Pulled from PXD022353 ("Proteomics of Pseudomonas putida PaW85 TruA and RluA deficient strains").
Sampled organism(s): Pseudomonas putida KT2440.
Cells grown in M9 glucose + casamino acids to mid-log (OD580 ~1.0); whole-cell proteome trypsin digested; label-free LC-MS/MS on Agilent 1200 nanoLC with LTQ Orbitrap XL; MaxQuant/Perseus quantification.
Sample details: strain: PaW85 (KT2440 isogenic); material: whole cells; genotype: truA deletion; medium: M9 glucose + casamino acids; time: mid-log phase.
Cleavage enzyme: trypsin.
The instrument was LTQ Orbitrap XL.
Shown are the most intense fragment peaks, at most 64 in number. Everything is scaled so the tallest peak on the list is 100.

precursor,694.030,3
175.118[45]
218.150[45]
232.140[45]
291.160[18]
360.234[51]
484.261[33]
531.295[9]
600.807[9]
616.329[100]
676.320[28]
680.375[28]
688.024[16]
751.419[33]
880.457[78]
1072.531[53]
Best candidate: QRGAAPVAEKAEQQPATEAK [0.90]
PTMs: none | Chemical formula: C87H146N28O31 | Calculated mass: 2079.0709 Da | Share of listed intensity explained: 71% | Backbone bonds with an ion: 8 of 19 | Taxon: Pseudomonas putida | Neutral mass: 2079.068 Da | Stretches of unproven order: Q1-A5, A11-Q14, P15-E18, A19-K20
Ions assigned:
| m/z | ion |
|---|---|
| 218.150 | y2 |
| 291.160 | b6++ |
| 484.261 | b5 |
| 531.295 | b11-H2O++ |
| 600.807 | y11++ |
| 616.329 | y6 |
| 680.375 | b7 |
| 688.024 | p-H2O+++ |
| 751.419 | b8 |
| 880.457 | b9 |
| 1072.531 | y10 |